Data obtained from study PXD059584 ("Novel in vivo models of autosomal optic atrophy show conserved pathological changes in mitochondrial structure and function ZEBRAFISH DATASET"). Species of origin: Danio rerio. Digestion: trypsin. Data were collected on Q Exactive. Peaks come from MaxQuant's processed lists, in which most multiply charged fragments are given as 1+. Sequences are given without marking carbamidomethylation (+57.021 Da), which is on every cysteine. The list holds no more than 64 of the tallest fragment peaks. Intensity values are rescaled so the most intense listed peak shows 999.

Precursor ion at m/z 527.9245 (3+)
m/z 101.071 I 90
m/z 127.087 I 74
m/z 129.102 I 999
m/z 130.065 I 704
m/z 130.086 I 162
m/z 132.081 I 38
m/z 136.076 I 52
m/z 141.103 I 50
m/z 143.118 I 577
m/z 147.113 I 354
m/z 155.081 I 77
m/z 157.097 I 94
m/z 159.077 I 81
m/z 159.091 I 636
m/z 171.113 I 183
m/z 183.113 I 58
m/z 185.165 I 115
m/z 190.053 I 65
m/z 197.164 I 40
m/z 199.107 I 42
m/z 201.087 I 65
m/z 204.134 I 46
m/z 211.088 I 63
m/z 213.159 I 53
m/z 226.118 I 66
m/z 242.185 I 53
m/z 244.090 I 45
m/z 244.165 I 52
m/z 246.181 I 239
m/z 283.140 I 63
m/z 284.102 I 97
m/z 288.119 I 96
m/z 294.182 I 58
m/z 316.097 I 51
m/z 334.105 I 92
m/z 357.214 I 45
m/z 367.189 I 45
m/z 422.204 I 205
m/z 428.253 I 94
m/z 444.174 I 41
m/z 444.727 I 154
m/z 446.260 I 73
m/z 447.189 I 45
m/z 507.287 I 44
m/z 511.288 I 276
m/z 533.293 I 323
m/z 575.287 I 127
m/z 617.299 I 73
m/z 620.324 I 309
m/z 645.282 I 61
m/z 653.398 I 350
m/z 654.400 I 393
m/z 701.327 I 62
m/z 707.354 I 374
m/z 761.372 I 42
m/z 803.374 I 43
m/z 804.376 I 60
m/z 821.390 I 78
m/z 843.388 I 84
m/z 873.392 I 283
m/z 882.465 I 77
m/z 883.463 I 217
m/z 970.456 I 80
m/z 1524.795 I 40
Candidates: {"KLGEM(+15.99)WNSSSAEVK": "99%"}
Modifications: oxidation on M5
Chemical formula: C67H108N18O24S
Intensity explained: 47%
Taxon: Danio rerio
Order not fixed by the main ion series: K1-L2, G3-E4, A11-E12
Fragment annotation:
- 129.102: y(1)-H2O
- 130.086: y(1)-NH3
- 141.103: b(3)-H2O^2+
- 147.113: y(1)
- 159.091: immonium W
- 242.185: b(2)
- 246.181: y(2)
- 288.119: SAE internal
- 316.097: GEM(+15.99)-H2O internal
- 334.105: GEM(+15.99) internal
- 357.214: y(3)-H2O
- 428.253: b(4)
- 446.260: y(4)
- 447.189: LGEM(+15.99) internal
- 511.288: b(5)-CH4SO
- 533.293: y(5)
- 575.287: b(5)
- 620.324: y(6)
- 707.354: y(7)
- 761.372: b(6)
- 804.376: y(8)-NH3
- 821.390: y(8)